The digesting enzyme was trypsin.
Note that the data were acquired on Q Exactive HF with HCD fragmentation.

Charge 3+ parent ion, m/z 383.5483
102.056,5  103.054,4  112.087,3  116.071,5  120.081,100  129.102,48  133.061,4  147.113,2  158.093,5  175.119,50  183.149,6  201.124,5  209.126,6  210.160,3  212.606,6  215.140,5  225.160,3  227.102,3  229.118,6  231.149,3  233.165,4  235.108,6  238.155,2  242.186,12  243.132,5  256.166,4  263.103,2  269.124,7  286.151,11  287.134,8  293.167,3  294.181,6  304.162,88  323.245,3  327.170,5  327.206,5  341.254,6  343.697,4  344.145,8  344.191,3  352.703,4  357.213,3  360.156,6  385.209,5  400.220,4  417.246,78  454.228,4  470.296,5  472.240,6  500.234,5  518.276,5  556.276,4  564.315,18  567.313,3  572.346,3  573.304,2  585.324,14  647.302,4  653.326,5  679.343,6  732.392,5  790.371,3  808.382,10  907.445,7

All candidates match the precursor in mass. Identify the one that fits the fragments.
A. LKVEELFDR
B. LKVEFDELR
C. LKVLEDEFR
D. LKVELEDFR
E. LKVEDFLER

Answer: E
b and y ions matched in the spectrum: 9 for A, 12 for B, 7 for C, 9 for D and 16 for E.

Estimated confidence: firm
Fragment matches: 102.056 -> Imm-E, 112.087 -> Imm-R-NH3, 120.081 -> Imm-F, 158.093 -> y1-NH3, 175.119 -> y1, 201.124 -> int VE-CO, 209.126 -> y3^2, 215.140 -> int LE-CO, 225.160 -> b2-NH3, 229.118 -> int VE, 235.108 -> int DF-CO, 242.186 -> b2, 243.132 -> int LE, 263.103 -> int DF, 286.151 -> y2-H2O, 287.134 -> y2-NH3, 293.167 -> b5^2, 304.162 -> y2, 323.245 -> b3-H2O, 341.254 -> b3, 344.145 -> int VED, 357.213 -> int KVE, 400.220 -> y3-NH3, 417.246 -> y3, 454.228 -> y7^2, 470.296 -> b4, 472.240 -> int KVED, 518.276 -> y8^2, 564.315 -> y4, 567.313 -> b5-H2O, 585.324 -> b5, 679.343 -> y5, 732.392 -> b6, 790.371 -> y6-H2O, 808.382 -> y6, 907.445 -> y7